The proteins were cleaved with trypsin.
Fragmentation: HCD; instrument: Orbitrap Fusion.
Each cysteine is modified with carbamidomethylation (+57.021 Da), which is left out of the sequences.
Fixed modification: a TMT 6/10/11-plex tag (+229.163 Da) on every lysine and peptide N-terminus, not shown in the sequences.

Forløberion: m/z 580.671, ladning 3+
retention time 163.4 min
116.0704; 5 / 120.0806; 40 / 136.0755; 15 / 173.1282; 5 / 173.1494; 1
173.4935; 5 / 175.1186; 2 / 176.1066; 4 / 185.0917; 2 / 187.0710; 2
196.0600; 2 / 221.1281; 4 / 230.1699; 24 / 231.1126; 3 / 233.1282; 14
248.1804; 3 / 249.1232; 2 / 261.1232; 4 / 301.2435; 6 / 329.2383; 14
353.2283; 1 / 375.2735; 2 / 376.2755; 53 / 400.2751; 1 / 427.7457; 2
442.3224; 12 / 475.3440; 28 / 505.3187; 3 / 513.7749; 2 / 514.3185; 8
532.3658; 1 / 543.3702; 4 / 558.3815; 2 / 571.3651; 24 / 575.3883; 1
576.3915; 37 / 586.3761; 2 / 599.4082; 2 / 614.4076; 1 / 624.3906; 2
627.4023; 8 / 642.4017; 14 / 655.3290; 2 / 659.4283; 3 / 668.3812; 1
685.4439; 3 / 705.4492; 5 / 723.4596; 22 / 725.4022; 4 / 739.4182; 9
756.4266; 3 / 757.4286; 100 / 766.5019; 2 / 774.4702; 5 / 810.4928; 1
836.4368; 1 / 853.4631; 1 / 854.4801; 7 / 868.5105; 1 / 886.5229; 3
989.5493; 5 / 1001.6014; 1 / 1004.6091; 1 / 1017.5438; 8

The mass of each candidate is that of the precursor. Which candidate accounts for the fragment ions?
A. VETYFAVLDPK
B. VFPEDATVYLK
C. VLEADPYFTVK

Option C. Matched fragment ions of the b and y series: 2 for A, 2 for B and 12 for C.

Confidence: 0.99
Fragment assignments: 120.0806: Imm-F, 136.0755: Imm-Y, 187.0710: internal AD, 221.1281: internal FT-CO, 230.1699: cleaved tag, 231.1126: internal FT-H2O, 233.1282: internal PY-CO, 249.1232: internal FT, 261.1232: internal PY, 301.2435: a1, 329.2383: b1, 353.2283: y4-H2O(2+), 376.2755: y1, 442.3224: b2, 475.3440: y2, 543.3702: a3, 558.3815: y3-H2O, 571.3651: b3, 576.3915: y3, 614.4076: a4, 624.3906: b4-H2O, 642.4017: b4, 705.4492: y4-H2O, 723.4596: y4, 739.4182: b5-H2O, 757.4286: b5, 854.4801: b6, 868.5105: y5-H2O, 886.5229: y5, 989.5493: a7, 1017.5438: b7